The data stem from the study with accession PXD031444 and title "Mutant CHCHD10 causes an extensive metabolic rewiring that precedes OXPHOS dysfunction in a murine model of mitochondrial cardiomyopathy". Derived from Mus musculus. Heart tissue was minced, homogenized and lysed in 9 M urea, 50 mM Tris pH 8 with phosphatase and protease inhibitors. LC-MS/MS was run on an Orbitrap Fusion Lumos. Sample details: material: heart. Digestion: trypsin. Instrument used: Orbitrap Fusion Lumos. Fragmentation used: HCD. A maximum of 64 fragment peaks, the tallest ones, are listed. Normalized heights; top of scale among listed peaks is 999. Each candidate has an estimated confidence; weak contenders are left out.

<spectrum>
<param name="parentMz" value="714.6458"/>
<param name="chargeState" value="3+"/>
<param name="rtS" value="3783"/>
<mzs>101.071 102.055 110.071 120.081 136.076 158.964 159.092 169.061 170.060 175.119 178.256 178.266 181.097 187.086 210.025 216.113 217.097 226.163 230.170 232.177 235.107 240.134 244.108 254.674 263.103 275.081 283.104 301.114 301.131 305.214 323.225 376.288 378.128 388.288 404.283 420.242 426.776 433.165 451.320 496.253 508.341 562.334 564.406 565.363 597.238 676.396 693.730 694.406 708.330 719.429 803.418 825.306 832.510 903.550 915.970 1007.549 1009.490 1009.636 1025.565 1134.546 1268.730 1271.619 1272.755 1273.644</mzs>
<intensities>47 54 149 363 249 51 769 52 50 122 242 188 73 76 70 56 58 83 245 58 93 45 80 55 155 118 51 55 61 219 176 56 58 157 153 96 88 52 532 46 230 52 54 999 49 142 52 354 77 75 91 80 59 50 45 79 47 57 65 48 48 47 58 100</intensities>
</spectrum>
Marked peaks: 451.320 = y1, 226.163 = y1²⁺, 508.341 = y2, 254.674 = y2²⁺, 565.363 = y3, 694.406 = y4, 263.103 = b2, 825.306 = b8, 676.396 = y4-H2O, 235.107 = a2, 216.113 = int(GW-CO), 244.108 = int(GW), 275.081 = int(C(+57.02)GG), 301.114 = int(DGGA), 301.131 = int(GGW), 378.128 = int(DFD), 102.055 = imm E, 120.081 = imm F, 136.076 = imm Y, 159.092 = imm W, 305.214 = tag ion
Interpretation: FDFDDGGAYC(+57.02)GGWEGGK(+304.21) (confidence 0.90)
PTMs: carbamidomethylation on C10 and a TMTpro tag on K17
Elemental formula: C89[13C]7H129N21[15N]2O31S
Calculated mass: 2140.9121 Da
Precursor error: +1.6 ppm
Explained intensity: 57%
Bonds covered: 6 of 16
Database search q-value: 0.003
Source protein: Junctophilin-2 (Jph2, Q9ET78)
Position in protein: 6-22
Precursor neutral mass: 2140.916 Da
Residues whose order the peaks leave open: F1-D2, F3-A8, Y9-W13